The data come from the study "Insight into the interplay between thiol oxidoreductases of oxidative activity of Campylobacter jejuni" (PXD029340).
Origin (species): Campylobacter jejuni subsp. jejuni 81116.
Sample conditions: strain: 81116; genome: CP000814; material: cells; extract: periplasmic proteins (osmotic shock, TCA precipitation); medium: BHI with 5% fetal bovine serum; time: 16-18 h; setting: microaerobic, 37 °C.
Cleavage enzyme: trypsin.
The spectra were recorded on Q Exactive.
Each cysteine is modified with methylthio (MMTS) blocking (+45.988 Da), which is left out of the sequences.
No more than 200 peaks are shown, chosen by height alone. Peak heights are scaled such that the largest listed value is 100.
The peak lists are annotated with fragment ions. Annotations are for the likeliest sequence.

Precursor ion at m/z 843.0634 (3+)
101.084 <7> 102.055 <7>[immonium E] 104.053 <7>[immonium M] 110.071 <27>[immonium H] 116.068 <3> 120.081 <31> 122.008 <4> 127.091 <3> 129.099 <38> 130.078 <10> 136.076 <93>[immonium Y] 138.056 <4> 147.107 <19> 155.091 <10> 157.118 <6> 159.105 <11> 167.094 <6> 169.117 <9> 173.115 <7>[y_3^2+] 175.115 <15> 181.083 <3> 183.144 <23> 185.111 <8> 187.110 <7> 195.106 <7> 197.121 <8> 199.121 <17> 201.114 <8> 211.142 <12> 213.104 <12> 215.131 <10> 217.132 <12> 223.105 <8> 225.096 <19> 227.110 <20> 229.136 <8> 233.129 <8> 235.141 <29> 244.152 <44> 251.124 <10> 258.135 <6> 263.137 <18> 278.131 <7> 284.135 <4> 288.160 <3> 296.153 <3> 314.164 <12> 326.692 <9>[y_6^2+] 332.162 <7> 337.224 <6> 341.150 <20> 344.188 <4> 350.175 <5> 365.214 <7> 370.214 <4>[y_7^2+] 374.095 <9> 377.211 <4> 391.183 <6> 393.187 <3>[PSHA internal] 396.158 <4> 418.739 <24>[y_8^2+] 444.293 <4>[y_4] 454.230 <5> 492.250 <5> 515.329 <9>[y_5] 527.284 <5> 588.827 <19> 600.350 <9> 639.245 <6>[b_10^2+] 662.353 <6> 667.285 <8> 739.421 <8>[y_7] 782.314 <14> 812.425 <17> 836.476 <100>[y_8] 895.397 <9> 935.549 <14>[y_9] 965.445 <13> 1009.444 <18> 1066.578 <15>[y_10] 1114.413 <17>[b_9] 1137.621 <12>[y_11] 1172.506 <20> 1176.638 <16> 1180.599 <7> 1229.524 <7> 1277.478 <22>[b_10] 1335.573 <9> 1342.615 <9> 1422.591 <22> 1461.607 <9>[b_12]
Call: KSVDDYQECYLAMVPSHAVVAR
P(correct): 99%
Runners-up: nothing close
Chemical formula: C109H171N29O34S3
Monoisotopic mass: 2526.1705 Da
Precursor mass error: -0.9 ppm
Intensity explained: 33%
Bonds covered: 11 of 21
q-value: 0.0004
Measured neutral mass: 2526.168 Da